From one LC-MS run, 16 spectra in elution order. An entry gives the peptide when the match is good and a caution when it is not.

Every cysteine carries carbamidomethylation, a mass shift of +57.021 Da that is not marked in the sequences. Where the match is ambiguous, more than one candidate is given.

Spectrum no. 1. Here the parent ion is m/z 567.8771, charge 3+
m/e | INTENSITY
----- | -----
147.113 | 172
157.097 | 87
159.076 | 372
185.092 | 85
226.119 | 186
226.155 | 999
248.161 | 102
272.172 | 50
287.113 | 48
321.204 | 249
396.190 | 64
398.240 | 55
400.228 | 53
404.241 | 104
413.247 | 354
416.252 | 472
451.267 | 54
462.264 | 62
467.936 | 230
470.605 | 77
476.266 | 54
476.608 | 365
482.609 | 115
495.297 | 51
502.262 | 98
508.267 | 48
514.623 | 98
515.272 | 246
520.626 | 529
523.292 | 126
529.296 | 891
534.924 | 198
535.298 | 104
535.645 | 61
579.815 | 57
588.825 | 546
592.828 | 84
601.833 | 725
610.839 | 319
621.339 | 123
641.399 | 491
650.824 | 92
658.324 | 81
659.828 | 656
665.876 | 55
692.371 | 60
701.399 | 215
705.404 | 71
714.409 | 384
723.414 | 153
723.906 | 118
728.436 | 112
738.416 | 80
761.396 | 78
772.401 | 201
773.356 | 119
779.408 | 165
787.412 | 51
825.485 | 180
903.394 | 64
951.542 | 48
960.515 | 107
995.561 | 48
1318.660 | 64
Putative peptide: GHGHS[+79.9663]DEEDEEQPR
Est. probability: 90%
Next best: none
Backbone bonds with an ion: 4 of 13
Assignments: 272.172 y_2 +PR, 400.228 y_3 +Q, 658.324 y_5 +EE, 773.356 y_6 +D, 287.113 b_6-H3PO4^2

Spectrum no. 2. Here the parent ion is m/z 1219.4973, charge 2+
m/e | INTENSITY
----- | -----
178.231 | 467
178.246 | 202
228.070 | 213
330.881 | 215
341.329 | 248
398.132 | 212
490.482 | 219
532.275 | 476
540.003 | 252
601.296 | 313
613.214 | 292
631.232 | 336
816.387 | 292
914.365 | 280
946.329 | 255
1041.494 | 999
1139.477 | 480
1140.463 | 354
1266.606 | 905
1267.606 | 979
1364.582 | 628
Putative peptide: DGGGENTDEAQPQPQSQS[+79.9663]PSSNK
Est. probability: 85%
Next best: none
Backbone bonds with an ion: 6 of 22
Assignments: 532.275 y_5, 914.365 y_8 +SQS[+79.9663], 1139.477 y_10 +PQ, 1364.582 y_12 +PQ, 631.232 b_7, 946.329 b_10 +DEA, 601.296 y_6-H3PO4, 816.387 y_8-H3PO4, 1041.494 y_10-H3PO4, 1266.606 y_12-H3PO4, 398.132 b_5-H2O, 613.214 b_7-H2O, 1267.606 y_12-H3PO4 13C

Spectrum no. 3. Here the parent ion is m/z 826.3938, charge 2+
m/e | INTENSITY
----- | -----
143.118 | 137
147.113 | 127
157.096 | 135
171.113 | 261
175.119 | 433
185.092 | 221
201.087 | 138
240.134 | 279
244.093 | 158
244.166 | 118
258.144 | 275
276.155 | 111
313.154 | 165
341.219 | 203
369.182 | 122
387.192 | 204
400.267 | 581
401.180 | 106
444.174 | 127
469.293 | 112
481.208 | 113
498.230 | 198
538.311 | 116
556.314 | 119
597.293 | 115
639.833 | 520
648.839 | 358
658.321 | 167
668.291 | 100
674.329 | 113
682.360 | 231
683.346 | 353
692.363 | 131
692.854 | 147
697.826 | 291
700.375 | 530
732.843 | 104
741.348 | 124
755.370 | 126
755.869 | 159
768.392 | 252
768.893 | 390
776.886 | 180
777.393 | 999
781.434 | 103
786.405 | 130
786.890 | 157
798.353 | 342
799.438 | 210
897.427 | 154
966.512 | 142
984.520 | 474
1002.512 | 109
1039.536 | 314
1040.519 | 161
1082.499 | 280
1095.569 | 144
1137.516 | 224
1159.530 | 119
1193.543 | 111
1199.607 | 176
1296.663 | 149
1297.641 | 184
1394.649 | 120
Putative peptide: VASPSQGQVGSSS[+79.9663]PKR
Est. probability: 95%
Next best: none
Backbone bonds with an ion: 7 of 15
Assignments: 175.119 y_1 +R, 400.267 y_3 +PK, 798.353 y_7, 897.427 y_8 +V, 1082.499 y_10 +GQ, 1394.649 y_13 +PSQ, 697.826 y_13^2, 741.348 y_14^2 +S, 171.113 b_2 +VA, 258.144 b_3 +S, 755.370 b_8, 469.293 y_4-H3PO4, 700.375 y_7-H3PO4, 799.438 y_8-H3PO4, 984.520 y_10-H3PO4, 1193.543 y_11-NH3, 1199.607 y_12-H3PO4, 1296.663 y_13-H3PO4, 648.839 y_13-H3PO4^2, 240.134 b_3-H2O, 143.118 a_2, 157.096 VG internal, 185.092 SP internal, 313.154 PSQ internal, 401.180 SQGQ internal, 498.230 PSQGQ internal

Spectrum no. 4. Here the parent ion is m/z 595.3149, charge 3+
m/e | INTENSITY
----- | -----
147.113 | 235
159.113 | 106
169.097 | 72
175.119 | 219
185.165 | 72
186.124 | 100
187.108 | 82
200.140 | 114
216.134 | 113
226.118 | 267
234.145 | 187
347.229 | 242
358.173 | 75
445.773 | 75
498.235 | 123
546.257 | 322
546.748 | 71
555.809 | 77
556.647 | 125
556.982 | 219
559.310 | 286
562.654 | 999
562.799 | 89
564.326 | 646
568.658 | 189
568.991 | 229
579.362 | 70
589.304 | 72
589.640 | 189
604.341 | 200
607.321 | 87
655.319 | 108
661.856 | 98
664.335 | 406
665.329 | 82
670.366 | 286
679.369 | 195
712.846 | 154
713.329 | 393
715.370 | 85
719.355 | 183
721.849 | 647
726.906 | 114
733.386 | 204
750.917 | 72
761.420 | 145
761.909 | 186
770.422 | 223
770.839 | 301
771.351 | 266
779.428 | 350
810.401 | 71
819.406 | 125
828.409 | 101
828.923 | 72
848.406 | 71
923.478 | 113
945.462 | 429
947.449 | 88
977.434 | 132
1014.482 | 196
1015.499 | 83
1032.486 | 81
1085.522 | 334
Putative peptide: KGPTRPPRPGT[+79.9663]PDLSK
Est. probability: 80%
Next best: KGPT[+79.9663]RPPRPGTPDLSK, probability 5%
Same sequence; the site is what is uncertain.
Assignments for the leading candidate: 147.113 y_1 +K, 234.145 y_2 +S, 347.229 y_3 +L, 559.310 y_5 +PD, 828.409 y_15^2, 186.124 b_2 +KG, 445.773 b_8^2, 719.355 b_13^2, 819.406 b_15^2 +LS, 216.134 y_2-H2O, 1032.486 y_9-H2O, 750.917 y_14-H3PO4^2, 779.428 y_15-H3PO4^2, 169.097 b_2-NH3, 564.326 b_11-H3PO4^2, 670.366 b_13-H3PO4^2, 726.906 b_14-H3PO4^2, 770.422 b_15-H3PO4^2, 810.401 b_15-H2O^2, 562.654 prec-H3PO4^3, 589.304 prec-H2O^3, 589.640 prec-NH3^3

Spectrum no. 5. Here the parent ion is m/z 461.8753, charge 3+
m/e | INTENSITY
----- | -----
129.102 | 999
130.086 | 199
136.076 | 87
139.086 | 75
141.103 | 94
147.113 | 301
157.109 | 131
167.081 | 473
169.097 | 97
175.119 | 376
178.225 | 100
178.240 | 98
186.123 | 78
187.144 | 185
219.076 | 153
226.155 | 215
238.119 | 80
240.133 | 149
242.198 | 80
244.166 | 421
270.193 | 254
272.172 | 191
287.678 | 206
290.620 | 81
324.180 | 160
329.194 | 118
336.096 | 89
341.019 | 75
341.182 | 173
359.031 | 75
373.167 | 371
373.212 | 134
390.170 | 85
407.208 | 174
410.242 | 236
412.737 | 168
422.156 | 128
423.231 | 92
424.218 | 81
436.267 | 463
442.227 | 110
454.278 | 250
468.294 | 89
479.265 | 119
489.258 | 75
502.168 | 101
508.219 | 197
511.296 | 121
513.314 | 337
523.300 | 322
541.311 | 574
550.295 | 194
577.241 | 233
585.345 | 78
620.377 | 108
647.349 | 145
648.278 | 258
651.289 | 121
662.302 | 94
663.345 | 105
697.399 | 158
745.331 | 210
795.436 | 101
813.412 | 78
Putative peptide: RLPSSPAS[+79.9663]PS[+79.9663]PK
Est. probability: 99%
Next best: none
Backbone bonds with an ion: 6 of 11
Assignments: 147.113 y_1 +K, 244.166 y_2 +P, 508.219 y_4 +PS[+79.9663], 422.156 y_7^2 +PAS[+79.9663], 270.193 b_2 +RL, 454.278 b_4 +PS, 541.311 b_5 +S, 129.102 y_1-H2O, 130.086 y_1-NH3, 226.155 y_2-H2O, 410.242 y_4-H3PO4, 577.241 y_5-H3PO4, 648.278 y_6-H3PO4, 745.331 y_7-H3PO4, 373.167 y_7-H3PO4^2, 175.119 b_3-H2O^2, 436.267 b_4-H2O, 523.300 b_5-H2O, 242.198 a_2, 513.314 a_5, 141.103 PA-CO internal, 169.097 PA internal, 336.096 PAS[+79.9663] internal

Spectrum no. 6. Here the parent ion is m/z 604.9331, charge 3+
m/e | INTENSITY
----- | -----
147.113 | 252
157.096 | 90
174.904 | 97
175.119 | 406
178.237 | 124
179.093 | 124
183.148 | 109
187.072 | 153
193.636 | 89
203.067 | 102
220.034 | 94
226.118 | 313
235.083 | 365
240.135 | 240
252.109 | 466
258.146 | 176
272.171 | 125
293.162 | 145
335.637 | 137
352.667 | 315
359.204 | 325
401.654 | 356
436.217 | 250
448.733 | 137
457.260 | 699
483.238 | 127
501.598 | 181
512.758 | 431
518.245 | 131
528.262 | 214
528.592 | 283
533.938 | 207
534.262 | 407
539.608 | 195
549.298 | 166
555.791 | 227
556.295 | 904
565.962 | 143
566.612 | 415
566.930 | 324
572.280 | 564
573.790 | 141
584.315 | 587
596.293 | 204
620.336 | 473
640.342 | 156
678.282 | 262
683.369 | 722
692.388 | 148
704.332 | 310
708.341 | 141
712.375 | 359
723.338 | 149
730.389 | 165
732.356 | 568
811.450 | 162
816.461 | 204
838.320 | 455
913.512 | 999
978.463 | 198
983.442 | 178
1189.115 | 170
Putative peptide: NHS[+79.9663]GS[+79.9663]RTPPVALSSSR
Est. probability: 45%
Next best: NHS[+79.9663]GSRT[+79.9663]PPVALSSSR, probability 35%; NHSGS[+79.9663]RT[+79.9663]PPVALSSSR, probability 10%
Same sequence; the site is what is uncertain.
Assignments for the leading candidate: 175.119 y_1 +R, 436.217 y_4 +SSS, 549.298 y_5 +L, 620.336 y_6 +A, 816.461 y_8 +PV, 913.512 y_9 +P, 457.260 y_9^2, 252.109 b_2 +NH, 732.356 y_14-H3PO4^2, 235.083 b_2-NH3, 401.654 b_7-H3PO4^2

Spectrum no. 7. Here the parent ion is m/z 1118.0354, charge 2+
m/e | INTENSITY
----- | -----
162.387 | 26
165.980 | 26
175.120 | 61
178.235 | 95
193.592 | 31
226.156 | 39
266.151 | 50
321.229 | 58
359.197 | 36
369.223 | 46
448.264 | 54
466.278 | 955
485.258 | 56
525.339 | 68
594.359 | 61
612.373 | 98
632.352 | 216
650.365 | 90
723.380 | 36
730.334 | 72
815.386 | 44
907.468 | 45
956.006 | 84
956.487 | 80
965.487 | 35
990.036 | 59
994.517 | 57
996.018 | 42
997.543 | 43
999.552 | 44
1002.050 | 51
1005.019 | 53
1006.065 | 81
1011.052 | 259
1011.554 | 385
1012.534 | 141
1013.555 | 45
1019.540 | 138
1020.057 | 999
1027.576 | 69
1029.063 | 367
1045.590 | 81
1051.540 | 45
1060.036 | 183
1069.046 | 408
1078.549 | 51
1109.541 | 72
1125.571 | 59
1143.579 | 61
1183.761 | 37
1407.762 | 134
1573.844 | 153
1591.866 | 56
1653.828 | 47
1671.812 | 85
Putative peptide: KPLSVSPSTDGLRS[+79.9663]PS[+79.9663]PPPR
Est. probability: 75%
Next best: KPLSVS[+79.9663]PSTDGLRSPS[+79.9663]PPPR, probability 5%
Same sequence; the site is what is uncertain.
Assignments for the leading candidate: 175.120 y_1 +R, 369.223 y_3 +PP, 466.278 y_4 +P, 730.334 y_6 +PS[+79.9663], 226.156 b_2 +KP, 525.339 b_5 +LSV, 612.373 b_6 +S, 1012.534 b_10, 448.264 y_4-H2O, 632.352 y_6-H3PO4, 321.229 b_3-H2O, 594.359 b_6-H2O, 994.517 b_10-H2O, 1051.540 b_11-H2O, 1407.762 b_14-H3PO4, 1671.812 b_16-H3PO4, 1069.046 prec-H3PO4^2

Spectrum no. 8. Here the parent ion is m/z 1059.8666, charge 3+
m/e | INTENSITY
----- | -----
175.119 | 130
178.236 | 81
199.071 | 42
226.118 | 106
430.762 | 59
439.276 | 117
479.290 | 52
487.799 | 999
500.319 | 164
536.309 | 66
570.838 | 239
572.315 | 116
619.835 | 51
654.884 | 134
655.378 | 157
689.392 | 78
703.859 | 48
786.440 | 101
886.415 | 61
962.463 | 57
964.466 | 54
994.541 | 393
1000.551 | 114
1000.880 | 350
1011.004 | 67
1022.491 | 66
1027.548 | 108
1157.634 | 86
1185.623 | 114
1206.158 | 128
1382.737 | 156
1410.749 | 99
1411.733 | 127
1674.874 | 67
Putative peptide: AATATRPPGPPPAPQPPS[+79.9663]PAPS[+79.9663]PPPRPALAR
Est. probability: 90%
Next best: none
Backbone bonds with an ion: 8 of 30
Assignments: 175.119 y_1 +R, 439.276 y_8^2, 487.799 y_9^2 +P, 619.835 y_11^2 +PS[+79.9663], 703.859 y_13^2 +PA, 572.315 b_6, 1185.623 b_13, 1410.749 b_15 +PQ, 886.415 b_18^2 +PPS[+79.9663], 430.762 y_8-NH3^2, 479.290 y_9-NH3^2, 570.838 y_11-H3PO4^2, 654.884 y_13-H3PO4^2, 226.118 b_3-H2O

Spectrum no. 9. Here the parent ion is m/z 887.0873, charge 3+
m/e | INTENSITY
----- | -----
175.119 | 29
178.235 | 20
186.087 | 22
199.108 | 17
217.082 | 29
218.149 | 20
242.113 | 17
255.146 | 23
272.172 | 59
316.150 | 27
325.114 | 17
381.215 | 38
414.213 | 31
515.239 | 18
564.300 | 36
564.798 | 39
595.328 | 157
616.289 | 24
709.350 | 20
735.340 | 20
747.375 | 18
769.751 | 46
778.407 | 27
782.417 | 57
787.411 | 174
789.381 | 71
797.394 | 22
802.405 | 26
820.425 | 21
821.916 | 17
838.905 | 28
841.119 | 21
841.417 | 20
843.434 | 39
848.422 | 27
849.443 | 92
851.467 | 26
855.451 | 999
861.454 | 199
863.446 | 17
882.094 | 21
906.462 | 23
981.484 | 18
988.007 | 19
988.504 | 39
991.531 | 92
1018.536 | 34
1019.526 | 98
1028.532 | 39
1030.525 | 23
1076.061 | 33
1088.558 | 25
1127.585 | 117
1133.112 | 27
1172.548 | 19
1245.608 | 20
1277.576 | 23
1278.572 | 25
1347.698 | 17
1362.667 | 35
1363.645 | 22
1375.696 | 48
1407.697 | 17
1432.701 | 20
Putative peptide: TS[+79.9663]SESIYSRPGSSIPGSPGHTIYAK
Est. probability: 25%
Next best: T[+79.9663]SSESIYSRPGSSIPGSPGHTIYAK, probability 20%; TSS[+79.9663]ESIYSRPGSSIPGSPGHTIYAK, probability 20%; TSSES[+79.9663]IYSRPGSSIPGSPGHTIYAK, probability 20%
Same sequence; the site is what is uncertain.
Assignments for the leading candidate: 218.149 y_2 +AK, 381.215 y_3 +Y, 1030.525 y_10, 1127.585 y_11 +P, 564.300 y_11^2, 906.462 y_18^2, 988.007 y_19^2 +Y, 1172.548 b_23-H3PO4^2, 564.798 y_11^2 13C, 988.504 y_19^2 13C

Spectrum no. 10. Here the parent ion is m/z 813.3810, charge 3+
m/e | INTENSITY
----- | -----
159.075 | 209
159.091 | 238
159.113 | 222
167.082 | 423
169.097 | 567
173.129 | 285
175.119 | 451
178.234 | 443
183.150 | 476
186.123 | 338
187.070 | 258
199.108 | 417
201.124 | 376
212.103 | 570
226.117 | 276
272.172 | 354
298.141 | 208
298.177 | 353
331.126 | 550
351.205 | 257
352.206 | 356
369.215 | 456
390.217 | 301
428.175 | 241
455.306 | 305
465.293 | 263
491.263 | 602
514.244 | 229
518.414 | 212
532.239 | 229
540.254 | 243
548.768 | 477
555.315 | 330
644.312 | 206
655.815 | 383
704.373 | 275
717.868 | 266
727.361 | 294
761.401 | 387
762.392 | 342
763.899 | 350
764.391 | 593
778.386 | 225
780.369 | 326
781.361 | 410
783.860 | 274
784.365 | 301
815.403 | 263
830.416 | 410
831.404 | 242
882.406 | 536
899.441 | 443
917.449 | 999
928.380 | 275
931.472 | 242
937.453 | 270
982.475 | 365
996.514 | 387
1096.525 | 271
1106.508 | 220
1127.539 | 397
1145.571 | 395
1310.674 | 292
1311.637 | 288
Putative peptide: TPVKEPNSENVDISS[+79.9663]GGGVTGWK
Est. probability: 95%
Next best: none
Backbone bonds with an ion: 11 of 22
Assignments: 390.217 y_3 +GWK, 491.263 y_4 +T, 704.373 y_7 +GGV, 761.401 y_8 +G, 928.380 y_9 +S[+79.9663], 199.108 b_2 +TP, 298.177 b_3 +V, 555.315 b_5 +KE, 982.475 b_9, 1096.525 b_10 +N, 548.768 b_10^2, 655.815 b_12^2 +VD, 830.416 y_9-H3PO4, 917.449 y_10-H3PO4, 1145.571 y_12-H3PO4, 540.254 b_10-NH3^2, 331.126 NSE internal, 428.175 EPNS internal, 159.091 imm W

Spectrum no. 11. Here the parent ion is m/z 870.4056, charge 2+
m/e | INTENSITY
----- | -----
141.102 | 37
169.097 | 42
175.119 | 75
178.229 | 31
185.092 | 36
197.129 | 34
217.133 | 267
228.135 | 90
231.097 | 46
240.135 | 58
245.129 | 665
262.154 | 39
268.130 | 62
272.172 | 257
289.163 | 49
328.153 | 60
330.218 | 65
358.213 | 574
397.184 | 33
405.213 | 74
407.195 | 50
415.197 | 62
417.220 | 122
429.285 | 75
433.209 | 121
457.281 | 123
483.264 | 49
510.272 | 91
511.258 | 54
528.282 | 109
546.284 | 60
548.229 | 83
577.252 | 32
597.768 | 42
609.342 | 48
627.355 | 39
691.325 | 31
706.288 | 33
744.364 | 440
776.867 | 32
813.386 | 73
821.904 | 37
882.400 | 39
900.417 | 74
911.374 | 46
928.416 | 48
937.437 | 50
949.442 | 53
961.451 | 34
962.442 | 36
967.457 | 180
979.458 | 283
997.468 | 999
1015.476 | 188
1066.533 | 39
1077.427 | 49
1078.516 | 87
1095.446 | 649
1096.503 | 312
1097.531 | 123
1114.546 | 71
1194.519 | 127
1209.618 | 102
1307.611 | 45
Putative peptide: STPFIVPSS[+79.9663]PTEQGGR
Est. probability: 99%
Next best: none
Backbone bonds with an ion: 8 of 15
Assignments: 175.119 y_1 +R, 289.163 y_3 +GG, 417.220 y_4 +Q, 744.364 y_7 +PTE, 911.374 y_8 +S[+79.9663], 1095.446 y_10 +PS, 548.229 y_10^2, 1194.519 y_11 +V, 597.768 y_11^2, 1307.611 y_12 +I, 433.209 b_4, 813.386 y_8-H3PO4, 407.195 y_8-H3PO4^2, 900.417 y_9-H3PO4, 997.468 y_10-H3PO4, 1077.427 y_10-H2O, 1209.618 y_12-H3PO4, 268.130 b_3-H2O, 415.197 b_4-H2O, 528.282 b_5-H2O, 627.355 b_6-H2O, 405.213 a_4, 185.092 PS internal, 197.129 VP internal, 217.133 PF-CO internal, 231.097 TE internal, 245.129 PF internal, 328.153 PTE internal, 358.213 PFI internal, 457.281 PFIV internal

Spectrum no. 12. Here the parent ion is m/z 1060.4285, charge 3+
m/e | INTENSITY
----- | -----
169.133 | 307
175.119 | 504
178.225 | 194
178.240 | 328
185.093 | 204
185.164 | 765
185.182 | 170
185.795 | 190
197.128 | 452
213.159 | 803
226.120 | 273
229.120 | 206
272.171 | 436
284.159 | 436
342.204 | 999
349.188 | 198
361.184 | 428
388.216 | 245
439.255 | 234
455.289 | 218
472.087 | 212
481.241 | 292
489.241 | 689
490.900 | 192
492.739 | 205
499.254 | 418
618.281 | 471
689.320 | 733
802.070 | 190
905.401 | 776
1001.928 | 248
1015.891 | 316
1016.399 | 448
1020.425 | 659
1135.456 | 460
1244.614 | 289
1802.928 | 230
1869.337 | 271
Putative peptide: LVELPVSS[+79.9663]QPSAEDS[+79.9663]DTEDDSEAEQGER
Est. probability: 15%
Next best: LVELPVSSQPS[+79.9663]AEDS[+79.9663]DTEDDSEAEQGER, probability 10%; LVELPVS[+79.9663]S[+79.9663]QPSAEDSDTEDDSEAEQGER, probability 10%; LVELPVS[+79.9663]SQPSAEDS[+79.9663]DTEDDSEAEQGER, probability 10%
Same sequence; the site is what is uncertain.
Assignments for the leading candidate: 175.119 y_1 +R, 361.184 y_3 +GE, 489.241 y_4 +Q, 618.281 y_5 +E, 689.320 y_6 +A, 905.401 y_8 +SE, 1020.425 y_9 +D, 1135.456 y_10 +D, 213.159 b_2 +LV, 342.204 b_3 +E, 455.289 b_4 +L, 185.164 a_2, 169.133 PV-CO internal, 185.093 PS internal, 197.128 PV internal, 226.120 QP internal, 229.120 VE internal, 284.159 PVS internal, 439.255 VELP internal

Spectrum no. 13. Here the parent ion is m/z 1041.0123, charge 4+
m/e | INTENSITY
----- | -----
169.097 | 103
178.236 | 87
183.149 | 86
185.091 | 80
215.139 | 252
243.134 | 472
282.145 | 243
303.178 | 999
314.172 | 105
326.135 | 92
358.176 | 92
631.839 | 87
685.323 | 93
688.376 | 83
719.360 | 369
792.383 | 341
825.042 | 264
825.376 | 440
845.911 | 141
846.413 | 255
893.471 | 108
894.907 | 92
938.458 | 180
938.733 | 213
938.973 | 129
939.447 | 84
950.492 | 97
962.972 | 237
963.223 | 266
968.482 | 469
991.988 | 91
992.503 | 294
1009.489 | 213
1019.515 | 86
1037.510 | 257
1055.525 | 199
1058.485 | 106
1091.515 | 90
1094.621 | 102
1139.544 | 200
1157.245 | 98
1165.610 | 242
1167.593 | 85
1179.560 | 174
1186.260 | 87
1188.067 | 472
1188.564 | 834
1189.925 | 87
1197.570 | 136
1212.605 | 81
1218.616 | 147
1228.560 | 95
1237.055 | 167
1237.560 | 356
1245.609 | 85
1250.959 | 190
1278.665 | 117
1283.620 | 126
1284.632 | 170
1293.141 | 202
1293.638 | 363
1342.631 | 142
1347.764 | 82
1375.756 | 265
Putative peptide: LEAPPSPSLGSGLGSKPLPPYPTEPSS[+79.9663]PERSPPSPATDQR
Est. probability: 65%
Next best: LEAPPSPSLGSGLGSKPLPPYPTEPS[+79.9663]SPERSPPSPATDQR, probability 25%
Same sequence; the site is what is uncertain.
Assignments for the leading candidate: 303.178 y_2 +QR, 968.482 y_9, 1055.525 y_10 +S, 719.360 y_13^2 +PER, 894.907 y_16^2 +PSS[+79.9663], 1058.485 y_19^2 +PTE, 1237.055 y_22^2 +PPY, 825.042 y_22^3, 1157.245 y_33^3, 1250.959 y_36^3 +PSP, 243.134 b_2 +LE, 314.172 b_3 +A, 1037.510 y_10-H2O, 845.911 y_16-H3PO4^2, 1009.489 y_19-H3PO4^2, 1139.544 y_21-H3PO4^2, 1188.067 y_22-H3PO4^2, 1228.560 y_22-NH3^2, 1293.141 y_24-H3PO4^2, 215.139 a_2, 169.097 AP internal, 185.091 PS internal, 282.145 PPS internal, 358.176 PPY internal, 685.323 PPYPTE internal, 825.376 y_22^3 13C, 846.413 y_16-H3PO4^2 13C, 1188.564 y_22-H3PO4^2 13C, 1237.560 y_22^2 13C, 1293.638 y_24-H3PO4^2 13C

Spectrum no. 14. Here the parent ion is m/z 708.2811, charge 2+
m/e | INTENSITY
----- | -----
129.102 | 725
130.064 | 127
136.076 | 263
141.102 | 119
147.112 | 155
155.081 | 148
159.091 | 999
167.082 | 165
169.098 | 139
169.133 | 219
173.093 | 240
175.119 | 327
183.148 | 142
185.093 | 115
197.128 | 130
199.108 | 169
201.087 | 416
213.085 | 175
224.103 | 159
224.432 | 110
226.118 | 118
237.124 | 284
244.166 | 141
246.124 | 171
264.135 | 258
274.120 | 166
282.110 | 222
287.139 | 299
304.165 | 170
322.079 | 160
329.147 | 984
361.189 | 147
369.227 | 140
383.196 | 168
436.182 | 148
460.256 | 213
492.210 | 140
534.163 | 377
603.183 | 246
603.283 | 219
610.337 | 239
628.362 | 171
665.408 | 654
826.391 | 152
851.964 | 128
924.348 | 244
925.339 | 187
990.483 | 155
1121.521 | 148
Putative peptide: AEQYPGS[+79.9663]PDSWV
Est. probability: 85%
Next best: AEQYPGSPDS[+79.9663]WV, probability 5%
Same sequence; the site is what is uncertain.
Backbone bonds with an ion: 5 of 11
Assignments for the leading candidate: 304.165 y_2 +WV, 603.283 y_5 +PDS, 924.348 y_8 +PGS[+79.9663], 201.087 b_2 +AE, 329.147 b_3 +Q, 492.210 b_4 +Y, 173.093 a_2, 322.079 PGS[+79.9663] internal, 534.163 PGS[+79.9663]PD internal, 136.076 imm Y, 159.091 imm W

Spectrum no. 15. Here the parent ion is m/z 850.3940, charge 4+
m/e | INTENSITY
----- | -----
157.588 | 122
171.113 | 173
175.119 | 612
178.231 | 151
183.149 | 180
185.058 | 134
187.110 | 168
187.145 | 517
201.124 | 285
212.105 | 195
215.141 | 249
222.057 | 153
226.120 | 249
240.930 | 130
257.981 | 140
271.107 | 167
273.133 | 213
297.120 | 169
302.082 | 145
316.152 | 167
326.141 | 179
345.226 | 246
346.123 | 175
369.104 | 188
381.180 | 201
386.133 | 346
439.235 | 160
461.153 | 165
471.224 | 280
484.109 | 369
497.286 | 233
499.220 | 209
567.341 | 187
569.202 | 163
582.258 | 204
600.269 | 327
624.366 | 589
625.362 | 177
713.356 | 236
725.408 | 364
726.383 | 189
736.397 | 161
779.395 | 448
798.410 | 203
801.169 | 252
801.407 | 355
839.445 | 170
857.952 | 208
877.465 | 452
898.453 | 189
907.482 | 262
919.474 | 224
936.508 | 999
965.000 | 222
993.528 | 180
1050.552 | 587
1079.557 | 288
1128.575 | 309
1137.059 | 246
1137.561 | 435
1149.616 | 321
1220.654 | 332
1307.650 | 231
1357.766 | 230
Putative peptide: SNS[+79.9663]DITISDIDTEDVLDQHAVNPNTGAALHR
Est. probability: 65%
Next best: S[+79.9663]NSDITISDIDTEDVLDQHAVNPNTGAALHR, probability 30%
Same sequence; the site is what is uncertain.
Assignments for the leading candidate: 175.119 y_1 +R, 567.341 y_5, 624.366 y_6 +G, 725.408 y_7 +T, 839.445 y_8 +N, 936.508 y_9 +P, 1050.552 y_10 +N, 1149.616 y_11 +V, 1220.654 y_12 +A, 1079.557 y_20^2, 1137.059 y_21^2 +D, 484.109 b_4, 919.474 y_9-NH3, 185.058 b_2-NH3, 271.107 b_3-H3PO4, 386.133 b_4-H3PO4, 499.220 b_5-H3PO4, 600.269 b_6-H3PO4, 713.356 b_7-H3PO4, 171.113 AV internal, 187.145 IT-CO internal, 201.124 IS internal, 212.105 NP internal, 215.141 IT internal, 316.152 ISD internal, 461.153 DTED internal, 1137.561 y_21^2 13C

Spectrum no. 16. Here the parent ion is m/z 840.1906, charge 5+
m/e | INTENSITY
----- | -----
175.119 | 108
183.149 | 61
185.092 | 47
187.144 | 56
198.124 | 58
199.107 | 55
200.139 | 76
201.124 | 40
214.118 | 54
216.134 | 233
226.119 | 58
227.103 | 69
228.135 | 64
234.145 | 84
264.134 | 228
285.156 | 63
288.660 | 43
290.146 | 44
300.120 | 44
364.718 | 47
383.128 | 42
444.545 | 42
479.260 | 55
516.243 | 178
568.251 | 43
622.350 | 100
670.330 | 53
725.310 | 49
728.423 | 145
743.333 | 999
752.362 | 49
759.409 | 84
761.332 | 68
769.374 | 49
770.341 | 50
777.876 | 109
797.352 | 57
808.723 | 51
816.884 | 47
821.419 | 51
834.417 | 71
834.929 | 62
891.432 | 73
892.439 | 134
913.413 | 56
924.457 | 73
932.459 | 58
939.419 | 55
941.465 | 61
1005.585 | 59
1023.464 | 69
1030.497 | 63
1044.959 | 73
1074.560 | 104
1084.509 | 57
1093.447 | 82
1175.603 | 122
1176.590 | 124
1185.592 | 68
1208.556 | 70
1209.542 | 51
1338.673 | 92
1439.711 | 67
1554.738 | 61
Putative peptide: SKS[+79.9663]PPPPEEEAKDEEEDQTLVNLDTYTSDLHFQISK
Est. probability: 65%
Next best: S[+79.9663]KSPPPPEEEAKDEEEDQTLVNLDTYTSDLHFQISK, probability 25%
Same sequence; the site is what is uncertain.
Assignments for the leading candidate: 234.145 y_2 +SK, 622.350 y_5 +FQI, 759.409 y_6 +H, 1074.560 y_9 +SDL, 1175.603 y_10 +T, 1338.673 y_11 +Y, 1439.711 y_12 +T, 1554.738 y_13 +D, 777.876 y_13^2, 834.417 y_14^2 +L, 891.432 y_15^2 +N, 216.134 b_2 +SK, 383.128 b_3 +S[+79.9663], 769.374 y_13-NH3^2, 932.459 y_16-NH3^2, 198.124 b_2-H2O, 199.107 b_2-NH3, 285.156 b_3-H3PO4, 479.260 b_5-H3PO4, 288.660 b_6-H3PO4^2, 752.362 b_14-H3PO4^2, 816.884 b_15-H3PO4^2, 1093.447 b_19-H2O^2

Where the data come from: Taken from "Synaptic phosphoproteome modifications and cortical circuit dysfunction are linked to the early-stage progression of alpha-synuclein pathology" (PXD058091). The sample analysed here came from Mus musculus. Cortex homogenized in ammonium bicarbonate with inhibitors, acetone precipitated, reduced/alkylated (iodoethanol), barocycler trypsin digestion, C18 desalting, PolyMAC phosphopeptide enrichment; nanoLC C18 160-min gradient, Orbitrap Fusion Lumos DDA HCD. Sample conditions: strain: C57; material: sensorimotor cortex homogenate; treatment: monomeric alpha-synuclein (control); time: 3 months post-injection; extract: phosphopeptide enrichment (PolyMAC). Enzyme: trypsin. The instrument was Orbitrap Fusion Lumos, and the fragmentation method was HCD.